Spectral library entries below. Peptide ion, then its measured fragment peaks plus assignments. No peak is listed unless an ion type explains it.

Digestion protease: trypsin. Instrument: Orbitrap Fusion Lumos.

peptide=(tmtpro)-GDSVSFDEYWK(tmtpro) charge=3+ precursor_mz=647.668
> 451.319 100 = y1
> 637.393 71 = y2
> 663.361 30 = b4
> 564.294 22 = b3
> 120.081 21 = immonium F
> 750.392 21 = b5
> 732.383 20 = b5-H2O
> 305.214 19 = whole tag
> 136.076 17 = immonium Y
> 1012.492 14 = b7
> 1141.532 14 = b8
> 350.134 13 = internal SFD
> 800.461 13 = y3
> 477.262 10 = b2
> 546.281 7 = b3-H2O
> 635.372 7 = a4
> 310.691 6 = y2-NH3 2+
Probability correct: 0.99